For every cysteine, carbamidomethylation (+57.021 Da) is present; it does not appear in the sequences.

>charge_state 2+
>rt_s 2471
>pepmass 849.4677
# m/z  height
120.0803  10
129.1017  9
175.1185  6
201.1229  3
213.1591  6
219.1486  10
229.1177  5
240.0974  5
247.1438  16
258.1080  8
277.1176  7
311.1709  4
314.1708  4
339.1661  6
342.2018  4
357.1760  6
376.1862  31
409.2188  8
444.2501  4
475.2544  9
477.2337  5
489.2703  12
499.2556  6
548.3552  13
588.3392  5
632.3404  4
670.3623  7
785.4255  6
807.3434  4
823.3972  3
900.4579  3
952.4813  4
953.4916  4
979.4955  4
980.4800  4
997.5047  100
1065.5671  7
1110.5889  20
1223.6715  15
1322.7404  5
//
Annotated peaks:
- 175.1185: y1 +R
- 670.3623: y6
- 900.4579: y8 +TE
- 997.5047: y9 +P
- 499.2556: y9 2+
- 1110.5889: y10 +L
- 1223.6715: y11 +L
- 1322.7404: y12 +V
- 247.1438: b2 +VF
- 376.1862: b3 +E
- 475.2544: b4 +V
- 588.3392: b5 +L
- 979.4955: y9-H2O
- 980.4800: y9-NH3
- 219.1486: a2
- 201.1229: int. SL
- 213.1591: int. VL
- 229.1177: int. EV
- 277.1176: int. FE
- 342.2018: int. EVL
- 409.2188: int. HASL
- 489.2703: int. FEVL
- 120.0803: immonium F
Candidate: VFEVLLPTESHASLR, secure, 99%
Calculated monoisotopic mass: 1696.9148 Da; Species: Prevotella intermedia; Observed mass: 1696.921 Da

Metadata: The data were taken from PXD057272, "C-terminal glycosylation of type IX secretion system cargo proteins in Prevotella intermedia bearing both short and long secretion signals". The sample was taken from Prevotella intermedia ATCC 25611 = DSM 20706. Recorded for this sample: strain: ATCC 25611; medium: brain-heart infusion and tryptic soy broth with hemin, vitamin K and cysteine; time: 24 h growth. Cleavage enzyme: trypsin. The instrument in this experiment was Orbitrap Fusion Lumos.